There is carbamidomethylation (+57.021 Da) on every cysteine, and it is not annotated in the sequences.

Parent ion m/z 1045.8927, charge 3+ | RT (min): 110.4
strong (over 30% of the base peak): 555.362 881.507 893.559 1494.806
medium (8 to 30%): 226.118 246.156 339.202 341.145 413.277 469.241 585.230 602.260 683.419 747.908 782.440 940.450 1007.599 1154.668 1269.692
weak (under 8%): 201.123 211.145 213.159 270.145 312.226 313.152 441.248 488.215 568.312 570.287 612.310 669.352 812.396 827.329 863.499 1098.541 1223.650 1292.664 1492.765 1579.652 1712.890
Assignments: 246.156 y2, 555.362 y5, 683.419 y6, 893.559 y8, 1007.599 y9, 1154.668 y10, 1269.692 y11, 1494.806 y13, 747.908 y13(2+), 1712.890 y15, 213.159 b2, 312.226 b3, 413.277 b4, 782.440 b8, 881.507 b9, 863.499 b9-H2O, 201.123 internal-VT, 211.145 internal-PL, 226.118 internal-PQ, 313.152 internal-PQS, 339.202 internal-PLQ, 341.145 internal-PQD, 469.241 internal-PQSGV, 488.215 internal-PQDF, 602.260 internal-PQDFN
What it could be:
  LVVTPQSGVPSSASLSMPQDFNPLQPLVAR [high]
PTMs: none; Formula: C139H227N37O43S; Error: +4.1 ppm; Explained intensity: 85%; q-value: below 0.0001; Protein's organism: Toxoplasma gondii; Measured neutral mass: 3134.656 Da; Order not fixed by the main ion series: L1-V2, P5-G8, P10-L15, S16-M17, P18-Q19, P23-L24, P26-V28, A29-R30

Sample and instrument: This one is from Toxoplasma gondii ME49. The study asks how formin 1 (FRM1) in Toxoplasma gondii is positioned at the parasite apex and regulated during the switch from intracellular replication to motility. Proteins bound to beads, likely co-purifying with FRM1, were identified by mass spectrometry; this revealed a complex with a protein methyltransferase. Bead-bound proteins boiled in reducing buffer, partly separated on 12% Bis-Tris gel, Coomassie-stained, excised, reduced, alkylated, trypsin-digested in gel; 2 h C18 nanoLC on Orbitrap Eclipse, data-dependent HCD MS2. The sample: strain: ME49; extract: in-gel tryptic digest. Proteins were cut into peptides with trypsin. Mass spectrometer: Orbitrap Eclipse.